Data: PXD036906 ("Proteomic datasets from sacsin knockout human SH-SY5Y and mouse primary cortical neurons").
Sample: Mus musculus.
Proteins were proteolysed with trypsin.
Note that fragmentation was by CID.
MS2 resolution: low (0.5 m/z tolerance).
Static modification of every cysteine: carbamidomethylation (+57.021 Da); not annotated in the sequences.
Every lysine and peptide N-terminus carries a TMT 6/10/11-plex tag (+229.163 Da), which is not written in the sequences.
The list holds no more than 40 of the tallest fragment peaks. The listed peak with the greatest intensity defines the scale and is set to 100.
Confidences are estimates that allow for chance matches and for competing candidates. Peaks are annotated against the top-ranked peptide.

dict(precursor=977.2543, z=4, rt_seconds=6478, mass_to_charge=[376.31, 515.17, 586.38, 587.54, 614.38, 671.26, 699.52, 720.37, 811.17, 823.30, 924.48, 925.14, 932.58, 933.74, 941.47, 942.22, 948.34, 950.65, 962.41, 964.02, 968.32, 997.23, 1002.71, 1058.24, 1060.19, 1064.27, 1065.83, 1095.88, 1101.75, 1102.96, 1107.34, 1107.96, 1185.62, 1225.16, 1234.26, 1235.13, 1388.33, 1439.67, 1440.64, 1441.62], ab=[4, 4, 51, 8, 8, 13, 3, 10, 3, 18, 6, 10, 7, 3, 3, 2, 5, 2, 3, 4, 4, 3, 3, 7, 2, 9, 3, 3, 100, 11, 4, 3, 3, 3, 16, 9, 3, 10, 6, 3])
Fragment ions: 586.38 is y3+, 823.30 is y18+++, 1234.26 is y18++, 671.26 is b10++, 1439.67 is b11+, 720.37 is b11++, 587.54 is y3+ M+1, 614.38 is b9++, 1440.64 is b11+ M+1, 515.17 is b3+, 376.31 is y1+, 1107.96 is y16-H3PO4++, 699.52 is y4+, 1225.16 is y18-H2O++, 1388.33 is b21++, 962.41 is b16++
Ranked matches:
- DVAPPMEEEIVPGNDTTS[Phospho]PKETETTLPIK (moderate, 65%)
- DVAPPMEEEIVPGNDTTSPKETET[Phospho]TLPIK (very weak, 5%)
- DVAPPMEEEIVPGNDTTSPKETETT[Phospho]LPIK (very weak, 5%)
- DVAPPMEEEIVPGNDTTSPKET[Phospho]ETTLPIK (very weak, 5%)
Localization is not certain.
Taxon: Mus musculus